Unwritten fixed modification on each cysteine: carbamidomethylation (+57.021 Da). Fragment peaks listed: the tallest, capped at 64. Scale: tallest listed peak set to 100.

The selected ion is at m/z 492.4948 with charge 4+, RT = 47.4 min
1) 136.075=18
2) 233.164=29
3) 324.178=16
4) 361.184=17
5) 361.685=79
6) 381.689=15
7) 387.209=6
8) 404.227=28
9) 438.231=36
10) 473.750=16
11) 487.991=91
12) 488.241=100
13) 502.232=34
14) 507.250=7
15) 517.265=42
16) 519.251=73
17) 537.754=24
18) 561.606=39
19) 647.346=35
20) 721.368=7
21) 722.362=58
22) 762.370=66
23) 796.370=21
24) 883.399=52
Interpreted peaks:
- y3, 404.227
- y4, 519.251
- y5, 647.346
- y5^2+, 324.178
- y6, 762.370
- y6^2+, 381.689
- y7^2+, 438.231
- y8^2+, 473.750
- y9^2+, 517.265
- y14^3+, 507.250
- y15^3+, 561.606
- b11-H2O^2+, 537.754
- p-H2O^4+, 487.991
- p-NH3^4+, 488.241
- imm Y, 136.075
Peptide matches:
  QGVYRGSGESALDKDQTR 0.99
Modifications: none
Error: -0.2 ppm
Bond coverage: 9 of 17
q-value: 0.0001
Taxon: Pseudomonas putida
Precursor neutral mass: 1965.950 Da

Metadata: Sample origin: Pseudomonas putida KT2440. Experimental condition: strain: PaW85 (KT2440 isogenic); material: whole cells; genotype: wild type; medium: M9 glucose + casamino acids; time: mid-log phase. Enzymatic digestion was performed using trypsin. Instrument = LTQ Orbitrap XL.